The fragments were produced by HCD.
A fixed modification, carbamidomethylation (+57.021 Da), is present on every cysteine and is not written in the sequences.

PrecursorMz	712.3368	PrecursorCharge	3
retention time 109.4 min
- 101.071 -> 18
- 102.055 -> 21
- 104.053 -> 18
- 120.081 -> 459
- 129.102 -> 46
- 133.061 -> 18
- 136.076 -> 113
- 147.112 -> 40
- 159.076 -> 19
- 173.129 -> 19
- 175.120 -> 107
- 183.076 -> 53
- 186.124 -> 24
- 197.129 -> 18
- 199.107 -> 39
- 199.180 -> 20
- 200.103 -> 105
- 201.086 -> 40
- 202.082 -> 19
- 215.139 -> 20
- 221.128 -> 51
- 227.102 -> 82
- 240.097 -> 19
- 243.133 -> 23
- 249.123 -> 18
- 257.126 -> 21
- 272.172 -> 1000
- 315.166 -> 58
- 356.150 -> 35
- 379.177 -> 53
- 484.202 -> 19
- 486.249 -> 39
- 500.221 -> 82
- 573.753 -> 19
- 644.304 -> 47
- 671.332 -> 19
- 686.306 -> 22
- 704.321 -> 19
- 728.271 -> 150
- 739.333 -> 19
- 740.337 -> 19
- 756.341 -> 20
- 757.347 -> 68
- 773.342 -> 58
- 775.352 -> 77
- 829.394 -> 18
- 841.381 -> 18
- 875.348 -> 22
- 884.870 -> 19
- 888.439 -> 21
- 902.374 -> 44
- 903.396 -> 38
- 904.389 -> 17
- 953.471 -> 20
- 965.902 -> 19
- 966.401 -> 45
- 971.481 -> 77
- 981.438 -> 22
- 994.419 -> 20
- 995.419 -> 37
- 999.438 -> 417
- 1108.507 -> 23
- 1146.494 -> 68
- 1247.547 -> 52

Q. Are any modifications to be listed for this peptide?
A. Modifications to report: none.

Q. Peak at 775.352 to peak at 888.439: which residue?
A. The peaks are 113.087 apart, matching leucine or isoleucine (L/I) with residue mass 113.084.

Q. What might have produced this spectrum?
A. AQGTGTTSAITFPEEQEDPR
Certainty: very high

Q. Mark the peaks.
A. Q immonium (101.07) | E immonium (102.06) | F immonium (120.08) | int(GT) (159.08) | y1 (175.12) | b2-NH3 (183.08) | int(IT-H2O) (197.13) | int(PE-CO) (199.11) | b2 (200.10) | int(IT) (215.14) | int(TF-CO) (221.13) | int(PE) (227.10) | b3-NH3 (240.10) | int(TF) (249.12) | b3 (257.13) | y2 (272.17) | int(PEEQ) (484.20) | y8++ (500.22) | y9++ (573.75) | y5 (644.30) | b8-H2O (686.31) | b8 (704.32) | int(PEEQED) (728.27) | b9-H2O (757.35) | y6 (773.34) | b9 (775.35) | b10 (888.44) | y7 (902.37) | b11-H2O (971.48) | y8-H2O (981.44) | y8 (999.44) | y9 (1146.49) | y10 (1247.55)

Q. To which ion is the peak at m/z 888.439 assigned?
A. m/z 888.439 = b10; the first 10 residues (AQGTGTTSAI), charge 1+.

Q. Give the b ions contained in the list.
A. b2, b3, b8, b9 and b10.

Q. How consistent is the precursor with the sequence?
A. The error is +3.3 ppm, given a calculated m/z of 712.3344.

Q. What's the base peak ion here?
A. That peak, m/z 272.172, is y2: the last 2 residues (PR), charge 1+.